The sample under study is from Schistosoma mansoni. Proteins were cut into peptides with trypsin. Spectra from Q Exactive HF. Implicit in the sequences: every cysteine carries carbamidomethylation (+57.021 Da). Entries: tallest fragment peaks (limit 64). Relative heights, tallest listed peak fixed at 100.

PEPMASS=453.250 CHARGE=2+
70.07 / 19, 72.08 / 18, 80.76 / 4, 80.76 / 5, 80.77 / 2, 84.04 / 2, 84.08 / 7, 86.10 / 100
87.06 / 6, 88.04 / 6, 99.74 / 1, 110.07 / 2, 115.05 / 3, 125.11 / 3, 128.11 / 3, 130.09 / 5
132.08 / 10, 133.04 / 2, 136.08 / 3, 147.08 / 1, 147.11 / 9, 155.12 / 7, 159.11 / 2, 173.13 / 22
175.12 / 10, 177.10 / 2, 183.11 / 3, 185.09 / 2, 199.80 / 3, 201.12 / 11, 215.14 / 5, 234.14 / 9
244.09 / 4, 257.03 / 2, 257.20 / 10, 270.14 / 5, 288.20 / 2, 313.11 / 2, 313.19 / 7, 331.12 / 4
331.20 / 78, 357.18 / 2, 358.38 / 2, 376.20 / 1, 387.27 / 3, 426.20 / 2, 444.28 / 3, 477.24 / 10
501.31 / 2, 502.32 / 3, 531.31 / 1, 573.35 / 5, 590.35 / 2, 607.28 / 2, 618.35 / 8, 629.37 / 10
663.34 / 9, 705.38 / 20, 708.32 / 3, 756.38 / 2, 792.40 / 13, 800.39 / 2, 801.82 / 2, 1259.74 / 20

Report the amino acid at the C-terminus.
K = lysine.

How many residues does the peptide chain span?
It contains 9 residues.

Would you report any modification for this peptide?
Negative.

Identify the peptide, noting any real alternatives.
- LSSSSIPSK | 99%

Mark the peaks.
86.10 -> immonium L/I, 331.20 -> y3, 173.13 -> a2, 705.38 -> y7, 70.07 -> immonium P, 792.40 -> y8, 201.12 -> b2, 234.14 -> y2, 147.11 -> y1, 618.35 -> y6, 313.19 -> y3-H2O, 84.08 -> immonium K-NH3, 270.14 -> b3-H2O, 130.09 -> y1-NH3, 183.11 -> b2-H2O, 444.28 -> y4, 185.09 -> PS internal, 357.18 -> b4-H2O, 531.31 -> y5

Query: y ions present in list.
y1, y2, y3, y4, y5, y6, y7 and y8.